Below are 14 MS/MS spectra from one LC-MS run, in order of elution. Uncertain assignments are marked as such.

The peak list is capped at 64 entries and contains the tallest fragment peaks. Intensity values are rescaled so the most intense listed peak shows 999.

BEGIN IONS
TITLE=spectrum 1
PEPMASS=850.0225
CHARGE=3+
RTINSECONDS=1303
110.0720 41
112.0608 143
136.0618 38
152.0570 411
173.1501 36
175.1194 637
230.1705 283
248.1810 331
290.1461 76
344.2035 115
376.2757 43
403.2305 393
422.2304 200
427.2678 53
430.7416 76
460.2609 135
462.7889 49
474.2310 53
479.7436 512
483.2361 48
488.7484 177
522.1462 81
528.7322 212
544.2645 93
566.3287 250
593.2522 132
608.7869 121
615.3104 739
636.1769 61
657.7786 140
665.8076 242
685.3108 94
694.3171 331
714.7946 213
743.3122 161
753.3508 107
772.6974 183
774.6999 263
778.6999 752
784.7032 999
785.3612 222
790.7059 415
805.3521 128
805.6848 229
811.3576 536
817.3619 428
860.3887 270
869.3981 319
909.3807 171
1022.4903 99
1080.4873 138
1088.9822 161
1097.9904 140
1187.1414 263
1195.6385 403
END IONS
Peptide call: [TMT6plex]-TEARSS[Phospho]DEENGPPSS[Phospho]PDLDR (0.50) or [TMT6plex]-TEARS[Phospho]SDEENGPPSS[Phospho]PDLDR (0.30) or [TMT6plex]-TEARSS[Phospho]DEENGPPS[Phospho]SPDLDR (0.10) or [TMT6plex]-TEARS[Phospho]SDEENGPPS[Phospho]SPDLDR (0.05)
Protein match: Proline-rich AKT1 substrate 1 (AKT1S1, Q96B36); Species: Homo sapiens; Observed mass: 2547.046 Da
Ion assignments, assuming the first: [(175.1194, "y(1)"), (290.1461, "y(2)"), (403.2305, "y(3)"), (615.3104, "y(5)"), (460.2609, "b(2)"), (344.2035, "b(4)(2+)"), (528.7322, "b(7)(2+)"), (593.2522, "b(8)(2+)"), (657.7786, "b(9)(2+)"), (714.7946, "b(10)(2+)"), (743.3122, "b(11)(2+)"), (483.2361, "y(9)-98(2+)"), (1022.4903, "y(10)-98"), (422.2304, "b(6)-98(2+)"), (479.7436, "b(7)-98(2+)"), (544.2645, "b(8)-98(2+)"), (608.7869, "b(9)-98(2+)"), (665.8076, "b(10)-98(2+)"), (694.3171, "b(11)-98(2+)"), (817.3619, "prec-98(3+)"), (230.1705, "intact tag")]

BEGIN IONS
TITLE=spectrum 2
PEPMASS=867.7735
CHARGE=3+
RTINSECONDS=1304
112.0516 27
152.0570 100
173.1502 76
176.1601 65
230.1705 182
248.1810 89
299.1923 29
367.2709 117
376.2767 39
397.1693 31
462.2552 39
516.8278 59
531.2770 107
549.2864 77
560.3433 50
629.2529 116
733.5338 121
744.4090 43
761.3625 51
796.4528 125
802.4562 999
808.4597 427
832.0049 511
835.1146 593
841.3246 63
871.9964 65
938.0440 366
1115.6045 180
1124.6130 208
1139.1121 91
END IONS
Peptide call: [TMT6plex]-S[Phospho]YS[Phospho]PDGK[TMT6plex]ESPSDK[TMT6plex]K[TMT6plex] (0.98)
Calculated mass: 2600.2948 Da; Share of listed intensity explained: 44%; Protein match: Matrin-3 (MATR3, P43243); Species: Homo sapiens; Observed mass: 2600.299 Da; Order taken from the database: Y2-S3, P4-D5, G6-E8, P10-D12
Ion assignments: [(376.2767, "y(1)"), (733.5338, "y(2)"), (367.2709, "y(2)(2+)"), (516.8278, "y(5)(2+)"), (560.3433, "y(6)(2+)"), (832.0049, "y(9)(2+)"), (938.0440, "y(11)(2+)"), (397.1693, "b(1)"), (462.2552, "b(2)-98"), (629.2529, "b(3)-98"), (835.1146, "prec-98(3+)"), (230.1705, "intact tag")]

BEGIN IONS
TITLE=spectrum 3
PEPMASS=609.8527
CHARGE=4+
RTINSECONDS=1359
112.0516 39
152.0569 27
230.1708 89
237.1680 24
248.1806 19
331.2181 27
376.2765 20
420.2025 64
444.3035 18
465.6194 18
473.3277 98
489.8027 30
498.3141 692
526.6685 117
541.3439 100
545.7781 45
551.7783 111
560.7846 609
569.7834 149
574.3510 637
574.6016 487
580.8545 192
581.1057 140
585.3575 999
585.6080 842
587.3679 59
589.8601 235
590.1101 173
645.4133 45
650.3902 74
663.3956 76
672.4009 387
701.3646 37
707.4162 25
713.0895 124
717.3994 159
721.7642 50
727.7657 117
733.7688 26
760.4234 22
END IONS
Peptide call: [TMT6plex]-TLTGDVK[TMT6plex]TS[Phospho]PPRTAPK[TMT6plex] (0.90) or [TMT6plex]-TLTGDVK[TMT6plex]T[Phospho]SPPRTAPK[TMT6plex] (0.05)
Calculated mass: 2435.3758 Da; Share of listed intensity explained: 48%; Protein match: AKT-interacting protein (AKTIP, Q9H8T0); Species: Homo sapiens; Observed mass: 2435.382 Da; Order taken from the database: T3-D5, V6-K7, T8-S9, P10-R12, T13-A14
Ion assignments, assuming the first: [(376.2765, "y(1)"), (473.3277, "y(2)"), (237.1680, "y(2)(2+)"), (645.4133, "y(4)"), (498.3141, "y(7)(2+)"), (331.2181, "b(1)"), (444.3035, "b(2)"), (717.3994, "b(5)"), (587.3679, "b(7)(2+)"), (489.8027, "y(7)-17(2+)"), (672.4009, "b(9)-98(2+)"), (585.3575, "prec-98(4+)"), (230.1708, "intact tag"), (585.6080, "prec-98(4+)+i")]

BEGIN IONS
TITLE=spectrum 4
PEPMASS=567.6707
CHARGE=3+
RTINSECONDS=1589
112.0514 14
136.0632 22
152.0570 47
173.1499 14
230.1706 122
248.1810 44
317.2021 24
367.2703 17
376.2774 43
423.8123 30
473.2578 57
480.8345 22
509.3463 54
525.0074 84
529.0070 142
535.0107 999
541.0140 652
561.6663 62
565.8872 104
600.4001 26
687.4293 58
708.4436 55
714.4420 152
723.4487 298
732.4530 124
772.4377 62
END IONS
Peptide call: [TMT6plex]-SSS[Phospho]LGNLK[TMT6plex]K[TMT6plex] (0.80) or [TMT6plex]-SS[Phospho]SLGNLK[TMT6plex]K[TMT6plex] (0.15)
Protein match: Liprin-beta-1 (PPFIBP1, Q86W92); Species: Homo sapiens; Observed mass: 1699.990 Da
Ion assignments, assuming the first: [(376.2774, "y(1)"), (367.2703, "y(2)(2+)"), (423.8123, "y(3)(2+)"), (480.8345, "y(4)(2+)"), (509.3463, "y(5)(2+)"), (565.8872, "y(6)(2+)"), (317.2021, "b(1)"), (600.4001, "y(7)-98(2+)"), (473.2578, "b(3)-98"), (535.0107, "prec-98(3+)"), (561.6663, "prec-18(3+)"), (230.1706, "intact tag")]

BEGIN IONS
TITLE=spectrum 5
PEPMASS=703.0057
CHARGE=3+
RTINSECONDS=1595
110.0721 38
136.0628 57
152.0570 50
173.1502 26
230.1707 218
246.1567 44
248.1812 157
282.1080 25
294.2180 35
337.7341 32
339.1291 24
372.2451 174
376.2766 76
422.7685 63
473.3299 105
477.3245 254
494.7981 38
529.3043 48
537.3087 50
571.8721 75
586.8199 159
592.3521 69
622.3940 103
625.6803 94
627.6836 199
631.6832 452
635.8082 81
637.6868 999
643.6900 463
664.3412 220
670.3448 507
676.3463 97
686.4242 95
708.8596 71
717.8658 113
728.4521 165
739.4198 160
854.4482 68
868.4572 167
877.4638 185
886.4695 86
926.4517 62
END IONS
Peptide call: [TMT6plex]-K[TMT6plex]SS[Phospho]TSGS[Phospho]DFDTK[TMT6plex] (0.75) or [TMT6plex]-K[TMT6plex]SS[Phospho]TS[Phospho]GSDFDTK[TMT6plex] (0.10) or [TMT6plex]-K[TMT6plex]S[Phospho]STSGS[Phospho]DFDTK[TMT6plex] (0.05)
Protein match: Transcriptional regulator ATRX (ATRX, P46100); Species: Homo sapiens; Observed mass: 2105.995 Da
Ion assignments, assuming the first: [(376.2766, "y(1)"), (477.3245, "y(2)"), (592.3521, "y(3)"), (739.4198, "y(4)"), (854.4482, "y(5)"), (294.2180, "b(1)(2+)"), (337.7341, "b(2)(2+)"), (372.2451, "b(3)-98(2+)"), (422.7685, "b(4)-98(2+)"), (494.7981, "b(6)-98(2+)"), (635.8082, "b(8)-98(2+)"), (670.3448, "prec-98(3+)"), (230.1707, "intact tag")]

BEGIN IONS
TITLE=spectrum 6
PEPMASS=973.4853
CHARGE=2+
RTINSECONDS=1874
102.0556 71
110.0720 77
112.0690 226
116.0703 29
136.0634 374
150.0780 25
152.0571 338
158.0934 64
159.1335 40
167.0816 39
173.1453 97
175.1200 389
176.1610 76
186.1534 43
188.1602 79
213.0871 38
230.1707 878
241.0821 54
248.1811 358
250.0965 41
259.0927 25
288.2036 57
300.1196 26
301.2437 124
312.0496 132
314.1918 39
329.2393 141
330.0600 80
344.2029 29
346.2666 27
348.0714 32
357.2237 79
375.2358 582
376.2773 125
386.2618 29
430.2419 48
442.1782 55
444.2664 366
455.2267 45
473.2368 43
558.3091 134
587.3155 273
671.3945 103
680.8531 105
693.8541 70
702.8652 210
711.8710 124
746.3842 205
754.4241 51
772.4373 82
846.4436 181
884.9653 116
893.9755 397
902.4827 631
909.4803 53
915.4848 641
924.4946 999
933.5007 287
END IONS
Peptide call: [TMT6plex]-VDNLTYRTS[Phospho]PDSLR (0.75) or [TMT6plex]-VDNLTYRT[Phospho]SPDSLR (0.20)
Protein match: Serine/arginine-rich splicing factor 8 (SRSF8, Q9BRL6); Species: Homo sapiens; Observed mass: 1944.956 Da
Ion assignments, assuming the first: [(175.1200, "y(1)"), (288.2036, "y(2)"), (375.2358, "y(3)"), (587.3155, "y(5)"), (329.2393, "b(1)"), (444.2664, "b(2)"), (558.3091, "b(3)"), (671.3945, "b(4)"), (772.4373, "b(5)"), (158.0934, "y(1)-17"), (357.2237, "y(3)-18"), (473.2368, "y(4)-17"), (702.8652, "y(12)-98(2+)"), (754.4241, "b(5)-18"), (301.2437, "a(1)"), (924.4946, "prec-98(2+)"), (300.1196, "int(PDS)"), (230.1707, "intact tag")]

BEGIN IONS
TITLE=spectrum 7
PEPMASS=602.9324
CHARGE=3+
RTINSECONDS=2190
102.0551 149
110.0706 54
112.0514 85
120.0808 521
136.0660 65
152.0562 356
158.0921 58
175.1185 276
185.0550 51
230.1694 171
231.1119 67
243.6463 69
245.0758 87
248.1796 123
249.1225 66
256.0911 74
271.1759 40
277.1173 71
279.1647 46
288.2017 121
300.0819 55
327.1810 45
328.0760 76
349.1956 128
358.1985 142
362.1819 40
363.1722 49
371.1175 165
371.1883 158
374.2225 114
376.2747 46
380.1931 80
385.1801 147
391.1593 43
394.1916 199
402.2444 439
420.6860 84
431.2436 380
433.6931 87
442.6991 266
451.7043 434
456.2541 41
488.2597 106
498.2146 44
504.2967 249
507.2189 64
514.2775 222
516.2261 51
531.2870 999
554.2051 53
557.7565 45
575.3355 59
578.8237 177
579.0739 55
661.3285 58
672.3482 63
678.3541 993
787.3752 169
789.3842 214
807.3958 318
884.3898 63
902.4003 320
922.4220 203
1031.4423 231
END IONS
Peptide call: [TMT6plex]-GSGTAS[Phospho]DDEFENLR (0.65) or [TMT6plex]-GSGT[Phospho]ASDDEFENLR (0.35)
Protein match: E3 ubiquitin-protein ligase HUWE1 (HUWE1, Q7Z6Z7); Species: Homo sapiens; Observed mass: 1805.775 Da
Ion assignments, assuming the first: [(175.1185, "y(1)"), (288.2017, "y(2)"), (402.2444, "y(3)"), (531.2870, "y(4)"), (678.3541, "y(5)"), (807.3958, "y(6)"), (922.4220, "y(7)"), (374.2225, "b(2)"), (431.2436, "b(3)"), (158.0921, "y(1)-17"), (271.1759, "y(2)-17"), (661.3285, "y(5)-17"), (789.3842, "y(6)-18"), (514.2775, "b(4)-18"), (672.3482, "b(6)-98"), (787.3752, "b(7)-98"), (902.4003, "b(8)-98"), (1031.4423, "b(9)-98"), (245.0758, "int(DE)"), (249.1225, "int(EF-28)"), (277.1173, "int(EF)"), (391.1593, "int(FEN)"), (102.0551, "immonium E"), (120.0808, "immonium F"), (230.1694, "intact tag")]

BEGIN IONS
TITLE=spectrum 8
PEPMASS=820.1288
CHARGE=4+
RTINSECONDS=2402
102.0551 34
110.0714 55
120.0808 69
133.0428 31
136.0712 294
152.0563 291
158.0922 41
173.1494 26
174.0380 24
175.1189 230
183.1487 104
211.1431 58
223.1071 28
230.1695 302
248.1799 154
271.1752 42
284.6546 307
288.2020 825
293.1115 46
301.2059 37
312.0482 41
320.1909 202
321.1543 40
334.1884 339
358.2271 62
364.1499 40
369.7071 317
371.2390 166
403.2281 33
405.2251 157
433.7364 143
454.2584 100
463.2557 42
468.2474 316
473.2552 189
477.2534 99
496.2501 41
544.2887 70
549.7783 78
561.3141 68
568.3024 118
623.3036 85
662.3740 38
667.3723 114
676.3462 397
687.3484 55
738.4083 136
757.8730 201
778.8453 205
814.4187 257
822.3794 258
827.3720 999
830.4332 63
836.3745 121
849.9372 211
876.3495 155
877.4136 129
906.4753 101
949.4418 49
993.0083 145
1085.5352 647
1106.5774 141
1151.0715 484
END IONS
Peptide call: [TMT6plex]-SHNVAAGSYEAPLPPGS[Phospho]FHGDFAYGTYR (0.90)
Calculated mass: 3276.4869 Da; Share of listed intensity explained: 44%; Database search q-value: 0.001; Protein match: Protein transport protein Sec16A (SEC16A, O15027); Species: Homo sapiens; Observed mass: 3276.486 Da; Order taken from the database: S1-H2, Y9-E10, A11-D21, F22-Y24, G25-Y27
Ion assignments: [(175.1189, "y(1)"), (496.2501, "y(4)"), (877.4136, "y(7)"), (454.2584, "b(2)"), (568.3024, "b(3)"), (284.6546, "b(3)(2+)"), (667.3723, "b(4)"), (334.1884, "b(4)(2+)"), (738.4083, "b(5)"), (369.7071, "b(5)(2+)"), (405.2251, "b(6)(2+)"), (433.7364, "b(7)(2+)"), (477.2534, "b(8)(2+)"), (623.3036, "b(10)(2+)"), (158.0922, "y(1)-17"), (321.1543, "y(2)-17"), (778.8453, "y(14)-98(2+)"), (827.3720, "y(15)-98(2+)"), (468.2474, "b(8)-18(2+)"), (549.7783, "b(9)-18(2+)"), (183.1487, "int(PL-28)"), (211.1431, "int(PL)"), (293.1115, "int(YE)"), (364.1499, "int(YEA)"), (102.0551, "immonium E"), (110.0714, "immonium H"), (120.0808, "immonium F"), (230.1695, "intact tag")]

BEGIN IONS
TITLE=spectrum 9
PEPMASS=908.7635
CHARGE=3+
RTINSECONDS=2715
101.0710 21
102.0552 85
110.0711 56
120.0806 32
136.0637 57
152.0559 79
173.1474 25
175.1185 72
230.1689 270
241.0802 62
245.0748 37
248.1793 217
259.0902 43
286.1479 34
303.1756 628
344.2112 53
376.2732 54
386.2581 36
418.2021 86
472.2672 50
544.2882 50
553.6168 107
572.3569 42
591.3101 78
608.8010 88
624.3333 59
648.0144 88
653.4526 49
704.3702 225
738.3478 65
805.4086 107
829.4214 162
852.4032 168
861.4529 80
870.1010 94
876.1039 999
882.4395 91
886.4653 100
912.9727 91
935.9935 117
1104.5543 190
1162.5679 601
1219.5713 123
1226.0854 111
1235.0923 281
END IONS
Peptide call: [TMT6plex]-NQFLENEDTK[TMT6plex]FSLS[Phospho]DDQR (0.55) or [TMT6plex]-NQFLENEDTK[TMT6plex]FS[Phospho]LSDDQR (0.40)
Protein match: Ankyrin repeat domain-containing protein 11 (ANKRD11, Q6UB99); Species: Homo sapiens; Observed mass: 2723.269 Da
Ion assignments, assuming the first: [(175.1185, "y(1)"), (303.1756, "y(2)"), (418.2021, "y(3)"), (344.2112, "b(1)"), (472.2672, "b(2)"), (861.4529, "b(5)"), (1104.5543, "b(7)"), (1219.5713, "b(8)"), (912.9727, "b(11)(2+)"), (286.1479, "y(2)-17"), (704.3702, "y(10)-98(2+)"), (1162.5679, "b(16)-98(2+)"), (876.1039, "prec-98(3+)"), (245.0748, "int(ED)"), (101.0710, "immonium Q"), (102.0552, "immonium E"), (120.0806, "immonium F"), (230.1689, "intact tag")]

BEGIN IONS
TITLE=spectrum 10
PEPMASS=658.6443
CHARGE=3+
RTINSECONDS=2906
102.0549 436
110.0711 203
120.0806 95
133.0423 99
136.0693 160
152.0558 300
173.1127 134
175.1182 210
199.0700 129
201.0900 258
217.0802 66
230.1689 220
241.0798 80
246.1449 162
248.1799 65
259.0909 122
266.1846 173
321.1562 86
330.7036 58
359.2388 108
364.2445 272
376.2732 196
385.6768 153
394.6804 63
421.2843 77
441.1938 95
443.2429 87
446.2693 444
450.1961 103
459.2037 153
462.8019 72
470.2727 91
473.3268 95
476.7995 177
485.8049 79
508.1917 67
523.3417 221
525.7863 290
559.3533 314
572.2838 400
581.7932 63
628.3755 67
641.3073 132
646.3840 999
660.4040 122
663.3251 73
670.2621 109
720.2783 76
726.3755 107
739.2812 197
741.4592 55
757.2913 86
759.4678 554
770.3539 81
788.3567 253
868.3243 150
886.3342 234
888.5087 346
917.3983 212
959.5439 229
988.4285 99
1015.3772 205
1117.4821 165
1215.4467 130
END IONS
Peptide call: [TMT6plex]-SGS[Phospho]ESEEAELSLSLAR (0.60) or [TMT6plex]-S[Phospho]GSESEEAELSLSLAR (0.40)
Protein match: LysM and putative peptidoglycan-binding domain-containing protein 2 (LYSMD2, Q8IV50); Species: Homo sapiens; Observed mass: 1972.911 Da
Ion assignments, assuming the first: [(175.1182, "y(1)"), (359.2388, "y(3)"), (446.2693, "y(4)"), (559.3533, "y(5)"), (646.3840, "y(6)"), (759.4678, "y(7)"), (888.5087, "y(8)"), (959.5439, "y(9)"), (670.2621, "b(4)"), (757.2913, "b(5)"), (886.3342, "b(6)"), (1015.3772, "b(7)"), (1215.4467, "b(9)"), (628.3755, "y(6)-18"), (741.4592, "y(7)-18"), (443.2429, "b(3)-98"), (572.2838, "b(4)-98"), (739.2812, "b(5)-18"), (788.3567, "b(6)-98"), (868.3243, "b(6)-18"), (917.3983, "b(7)-98"), (988.4285, "b(8)-98"), (1117.4821, "b(9)-98"), (199.0700, "int(ES-18)"), (217.0802, "int(ES)"), (241.0798, "int(EE-18)"), (259.0909, "int(EE)"), (102.0549, "immonium E"), (230.1689, "intact tag")]

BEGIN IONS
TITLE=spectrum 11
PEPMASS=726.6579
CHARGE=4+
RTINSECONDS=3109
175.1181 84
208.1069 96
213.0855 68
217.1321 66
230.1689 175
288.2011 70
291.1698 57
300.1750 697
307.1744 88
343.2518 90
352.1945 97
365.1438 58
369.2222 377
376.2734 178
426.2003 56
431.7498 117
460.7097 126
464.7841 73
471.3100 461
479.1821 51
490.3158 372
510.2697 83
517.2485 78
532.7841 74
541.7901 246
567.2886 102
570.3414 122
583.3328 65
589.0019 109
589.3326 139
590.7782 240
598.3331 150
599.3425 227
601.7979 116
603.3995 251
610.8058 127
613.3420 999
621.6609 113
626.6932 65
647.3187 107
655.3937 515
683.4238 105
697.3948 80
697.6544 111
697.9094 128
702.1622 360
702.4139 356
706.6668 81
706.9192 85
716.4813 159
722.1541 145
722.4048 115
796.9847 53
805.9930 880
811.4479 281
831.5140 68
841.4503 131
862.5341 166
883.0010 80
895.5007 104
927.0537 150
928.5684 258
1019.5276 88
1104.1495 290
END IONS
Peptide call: [TMT6plex]-RGSS[Phospho]PGSLEIPK[TMT6plex]DLPDILNK[TMT6plex] (0.95) or [TMT6plex]-RGS[Phospho]SPGSLEIPK[TMT6plex]DLPDILNK[TMT6plex] (0.05)
Calculated mass: 2902.6138 Da; Share of listed intensity explained: 56%; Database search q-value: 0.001; Protein match: Ral GTPase-activating protein subunit alpha-1 (RALGAPA1, Q6GYQ0); Species: Homo sapiens; Observed mass: 2902.602 Da; Order taken from the database: R1-S4, P5-G6, S7-L8, P11-D13
Ion assignments, assuming the first: [(376.2734, "y(1)"), (490.3158, "y(2)"), (603.3995, "y(3)"), (716.4813, "y(4)"), (831.5140, "y(5)"), (928.5684, "y(6)"), (464.7841, "y(6)(2+)"), (805.9930, "y(10)(2+)"), (862.5341, "y(11)(2+)"), (927.0537, "y(12)(2+)"), (1104.1495, "y(16)(2+)"), (426.2003, "b(6)(2+)"), (590.7782, "b(9)(2+)"), (647.3187, "b(10)(2+)"), (621.6609, "b(13)(3+)"), (796.9847, "y(10)-18(2+)"), (599.3425, "b(4)-98"), (300.1750, "b(4)-98(2+)"), (460.7097, "b(7)-18(2+)"), (517.2485, "b(8)-18(2+)"), (541.7901, "b(9)-98(2+)"), (598.3331, "b(10)-98(2+)"), (883.0010, "b(13)-98(2+)"), (702.1622, "prec-98(4+)"), (722.1541, "prec-18(4+)"), (722.4048, "prec-17(4+)"), (213.0855, "int(PD)"), (570.3414, "int(PK[TMT6plex]D)"), (683.4238, "int(IPK[TMT6plex]D)"), (895.5007, "int(PK[TMT6plex]DLPD)"), (230.1689, "intact tag"), (702.4139, "prec-98(4+)+i")]

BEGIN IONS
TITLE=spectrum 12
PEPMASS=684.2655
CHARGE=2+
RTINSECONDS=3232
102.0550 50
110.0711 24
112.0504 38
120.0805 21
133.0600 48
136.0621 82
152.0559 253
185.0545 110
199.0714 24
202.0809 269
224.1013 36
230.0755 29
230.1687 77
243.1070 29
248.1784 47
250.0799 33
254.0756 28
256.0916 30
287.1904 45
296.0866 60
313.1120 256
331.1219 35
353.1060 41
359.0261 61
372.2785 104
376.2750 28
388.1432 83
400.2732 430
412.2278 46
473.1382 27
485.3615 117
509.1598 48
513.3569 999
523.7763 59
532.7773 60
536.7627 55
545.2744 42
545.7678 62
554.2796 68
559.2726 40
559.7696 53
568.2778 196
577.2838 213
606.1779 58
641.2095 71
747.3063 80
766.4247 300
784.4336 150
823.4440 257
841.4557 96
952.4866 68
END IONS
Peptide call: [TMT6plex]-GIISS[Phospho]DGES[Phospho]N (0.45) or [TMT6plex]-GIIS[Phospho]SDGES[Phospho]N (0.40)
Protein match: HIRA-interacting protein 3 (HIRIP3, Q9BW71); Species: Homo sapiens; Observed mass: 1366.516 Da
Ion assignments, assuming the first: [(133.0600, "y(1)"), (287.1904, "b(1)"), (400.2732, "b(2)"), (513.3569, "b(3)"), (202.0809, "y(2)-98"), (331.1219, "y(3)-98"), (388.1432, "y(4)-98"), (784.4336, "b(6)-98"), (841.4557, "b(7)-98"), (372.2785, "a(2)"), (485.3615, "a(3)"), (102.0550, "immonium E"), (230.1687, "intact tag")]

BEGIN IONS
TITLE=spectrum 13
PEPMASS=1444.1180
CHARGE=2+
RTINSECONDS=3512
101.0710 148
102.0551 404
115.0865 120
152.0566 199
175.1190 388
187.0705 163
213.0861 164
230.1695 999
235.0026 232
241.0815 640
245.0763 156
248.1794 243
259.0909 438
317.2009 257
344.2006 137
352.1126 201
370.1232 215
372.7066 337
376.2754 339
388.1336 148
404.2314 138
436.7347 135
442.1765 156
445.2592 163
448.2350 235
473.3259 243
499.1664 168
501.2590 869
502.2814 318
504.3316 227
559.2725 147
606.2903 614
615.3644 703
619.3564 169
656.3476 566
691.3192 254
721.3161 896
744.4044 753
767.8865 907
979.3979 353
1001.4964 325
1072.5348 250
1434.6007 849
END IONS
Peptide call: [TMT6plex]-SSSDDEEQLTELDEEMENEIC[Carbamidomethyl]R (0.90)
Calculated mass: 2886.2222 Da; Share of listed intensity explained: 31%; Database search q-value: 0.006; Protein match: Protein SAAL1 (SAAL1, Q96ER3); Species: Homo sapiens; Observed mass: 2886.221 Da; Order taken from the database: S3-D4, Q8-E17, N18-E19, I20-C21
Ion assignments: [(175.1190, "y(1)"), (448.2350, "y(3)"), (691.3192, "y(5)"), (317.2009, "b(1)"), (404.2314, "b(2)"), (606.2903, "b(4)"), (721.3161, "b(5)"), (979.3979, "b(7)"), (559.2725, "y(4)-18"), (101.0710, "immonium Q"), (102.0551, "immonium E"), (230.1695, "intact tag")]

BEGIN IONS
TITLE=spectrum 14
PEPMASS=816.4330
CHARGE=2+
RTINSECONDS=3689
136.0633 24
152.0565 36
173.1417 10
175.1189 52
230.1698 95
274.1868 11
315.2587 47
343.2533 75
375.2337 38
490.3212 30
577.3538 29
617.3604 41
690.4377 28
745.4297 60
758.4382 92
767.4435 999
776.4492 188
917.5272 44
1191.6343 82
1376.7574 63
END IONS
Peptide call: [TMT6plex]-IFSLS[Phospho]GTLETVR (0.60) or [TMT6plex]-IFSLSGT[Phospho]LETVR (0.40)
Protein match: Polymerase delta-interacting protein 2 (POLDIP2, Q9Y2S7); Species: Homo sapiens; Observed mass: 1630.851 Da
Ion assignments, assuming the first: [(175.1189, "y(1)"), (274.1868, "y(2)"), (375.2337, "y(3)"), (617.3604, "y(5)"), (343.2533, "b(1)"), (490.3212, "b(2)"), (577.3538, "b(3)"), (690.4377, "b(4)"), (1191.6343, "y(11)-98"), (917.5272, "b(7)-98"), (315.2587, "a(1)"), (767.4435, "prec-98(2+)"), (230.1698, "intact tag")]

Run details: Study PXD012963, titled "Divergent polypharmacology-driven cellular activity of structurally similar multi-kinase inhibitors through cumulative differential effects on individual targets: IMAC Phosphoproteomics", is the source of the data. The sample under study is from Homo sapiens. H1155 cells treated 3 h with 1 µM drug or DMSO; TMT 6-plex labelling, basic pH reversed-phase fractionation into 12 fractions, IMAC phosphopeptide enrichment; nano C18 LC, 120 min gradient, Q Exactive Plus data-dependent MS/MS. Sample conditions: strain: NCI-H1155; material: cells; health: lung cancer cell line; dose: 1 µM; time: 3 h; extract: IMAC phosphopeptide enrichment; tmt channels: DMSO vehicle, foretinib, cabozantinib (duplicates each). Peptides were generated by digestion with trypsin.